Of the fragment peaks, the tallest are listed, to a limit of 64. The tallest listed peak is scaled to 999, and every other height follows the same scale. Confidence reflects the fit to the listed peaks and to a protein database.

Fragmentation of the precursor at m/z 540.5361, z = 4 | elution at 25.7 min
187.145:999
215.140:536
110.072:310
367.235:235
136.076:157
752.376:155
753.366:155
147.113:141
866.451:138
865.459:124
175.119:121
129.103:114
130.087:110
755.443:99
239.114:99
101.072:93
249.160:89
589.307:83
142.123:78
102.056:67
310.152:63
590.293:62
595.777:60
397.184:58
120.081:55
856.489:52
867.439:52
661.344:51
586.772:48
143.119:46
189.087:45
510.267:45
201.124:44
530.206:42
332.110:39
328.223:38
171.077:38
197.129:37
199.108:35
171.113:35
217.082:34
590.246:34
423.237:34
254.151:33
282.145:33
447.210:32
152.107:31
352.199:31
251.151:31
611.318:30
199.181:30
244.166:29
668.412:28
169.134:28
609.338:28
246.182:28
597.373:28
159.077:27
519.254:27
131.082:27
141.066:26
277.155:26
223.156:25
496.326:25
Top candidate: LTAHHTPTSEDLTSATHIVK
Probability correct: 0.99
Other candidates: none
Modifications: none; Molecular formula: C93H151N27O32; Precursor error: +6.2 ppm; Intensity explained: 61%; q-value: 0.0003; Protein match: Alpha-2-macroglobulin (A2M, F6RI47); Position in protein: 1220-1239; Precursor neutral mass: 2158.115 Da; Termini: one end was not made by the enzyme; Order taken from the database: L1-T2, A3-H4, H5-T6, P7-D11, H17-I18
Peak identities: 102.06 E immonium | 110.07 H immonium | 129.10 y1-H2O | 130.09 y1-NH3 | 131.08 internal-SA-CO | 141.07 internal-SA-H2O | 147.11 y1 | 159.08 internal-SA | 171.08 internal-TS-H2O | 171.11 internal-TP-CO | 187.15 a2 | 189.09 internal-TS | 197.13 b2-H2O | 199.11 internal-TP | 215.14 b2 | 217.08 internal-SE | 223.16 internal-HI-CO | 239.11 internal-HT | 246.18 y2 | 251.15 internal-HI | 310.15 internal-TAH | 332.11 internal-SED | 352.20 internal-THI | 397.18 internal-SATH | 423.24 b4 | 447.21 internal-TAHH | 496.33 y4 | 586.77 b11-H2O^2 | 595.78 b11^2 | 597.37 y5 | 661.34 b6 | 668.41 y6 | 755.44 y7 | 856.49 y8

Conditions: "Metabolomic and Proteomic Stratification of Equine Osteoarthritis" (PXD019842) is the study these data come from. Sample: Equus caballus. Experimental condition: material: synovial fluid; extract: native (no depletion). The peptides result from digestion with trypsin. These spectra were measured on Q Exactive.